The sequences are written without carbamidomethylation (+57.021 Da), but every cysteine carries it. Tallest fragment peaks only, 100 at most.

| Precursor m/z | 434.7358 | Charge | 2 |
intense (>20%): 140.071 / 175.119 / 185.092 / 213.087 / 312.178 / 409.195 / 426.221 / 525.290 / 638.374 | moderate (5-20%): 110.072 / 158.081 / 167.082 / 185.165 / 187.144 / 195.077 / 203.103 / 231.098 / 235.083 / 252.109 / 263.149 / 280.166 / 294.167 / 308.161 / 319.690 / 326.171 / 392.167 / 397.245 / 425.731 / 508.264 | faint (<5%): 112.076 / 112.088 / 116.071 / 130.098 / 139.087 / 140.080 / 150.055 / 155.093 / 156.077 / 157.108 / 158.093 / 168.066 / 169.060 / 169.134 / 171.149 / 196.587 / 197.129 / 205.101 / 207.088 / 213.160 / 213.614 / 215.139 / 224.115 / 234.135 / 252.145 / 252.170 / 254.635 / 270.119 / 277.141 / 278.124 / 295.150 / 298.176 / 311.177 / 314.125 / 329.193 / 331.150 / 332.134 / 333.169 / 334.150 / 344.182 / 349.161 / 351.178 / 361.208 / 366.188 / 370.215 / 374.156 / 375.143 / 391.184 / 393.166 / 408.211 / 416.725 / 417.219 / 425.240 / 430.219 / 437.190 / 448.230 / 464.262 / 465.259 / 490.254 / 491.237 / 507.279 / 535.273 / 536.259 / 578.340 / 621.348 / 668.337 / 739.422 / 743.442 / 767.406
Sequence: ETLVNHR
Conf.: 0.99
Modified residues: none
Mass error: +0.9 ppm
Matched intensity: 72%
Bond coverage: 6 of 6
From protein: Sorting nexin-1 (SNX1, Q13596)
Residues: 331-337
Species: Homo sapiens
Precursor neutral mass: 867.457 Da
Order taken from the database: none
Peak labels:
175.119  y1
312.178  y2
426.221  y3
525.290  y4
263.149  y4^2
638.374  y5
319.690  y5^2
739.422  y6
370.215  y6^2
231.098  b2
344.182  b3
157.108  y1-18
158.093  y1-17
294.167  y2-18
295.150  y2-17
408.211  y3-18
409.195  y3-17
507.279  y4-18
508.264  y4-17
254.635  y4-17^2
621.348  y5-17
311.177  y5-17^2
361.208  y6-18^2
213.087  b2-18
326.171  b3-18
425.240  b4-18
203.103  a2
425.731  precursor-18^2
185.165  internal LV-28
187.144  internal TL-28
197.129  internal TL-18
213.160  internal LV
215.139  internal TL
224.115  internal NH-28
252.109  internal NH
351.178  internal VNH
464.262  internal LVNH
110.072  imm H
112.088  imm R-17

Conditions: The sample is from Homo sapiens. Spectra were acquired by HCD fragmentation.